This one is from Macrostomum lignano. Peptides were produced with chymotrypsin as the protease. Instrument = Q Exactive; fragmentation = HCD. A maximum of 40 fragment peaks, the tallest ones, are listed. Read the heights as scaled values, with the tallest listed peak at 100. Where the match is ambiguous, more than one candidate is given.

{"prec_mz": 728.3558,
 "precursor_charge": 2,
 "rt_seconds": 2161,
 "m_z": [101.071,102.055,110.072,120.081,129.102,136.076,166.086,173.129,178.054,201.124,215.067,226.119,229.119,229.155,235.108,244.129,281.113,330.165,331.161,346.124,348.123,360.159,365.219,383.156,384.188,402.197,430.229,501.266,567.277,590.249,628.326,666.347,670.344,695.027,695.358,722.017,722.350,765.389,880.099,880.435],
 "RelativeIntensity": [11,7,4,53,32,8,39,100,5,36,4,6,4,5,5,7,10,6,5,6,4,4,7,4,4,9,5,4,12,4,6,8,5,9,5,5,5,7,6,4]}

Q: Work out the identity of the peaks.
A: y(1) +F (166.086), y(3) +KA (365.219), y(5) +SD (567.277), y(6) +V (666.347), b(2) +TV (201.124), b(3) +E (330.165), a(2) (173.129), VE internal (229.119), DK internal (244.129), SDK internal (331.161), ETD internal (346.124), TDM internal (348.123), DMI internal (360.159), SDKA internal (402.197), VSDK internal (430.229), E immonium (102.055), F immonium (120.081)

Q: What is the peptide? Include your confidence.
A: TVETDMIVSDKAF
Estimated confidence: 99%

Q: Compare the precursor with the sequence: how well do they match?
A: Against the calculated m/z of 728.3554, the error is +0.5 ppm.

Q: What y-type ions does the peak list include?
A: y1, y3, y5 and y6.

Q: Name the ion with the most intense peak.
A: Peak at m/z 173.129, assigned a(2): the first 2 residues (TV), charge 1+, minus CO.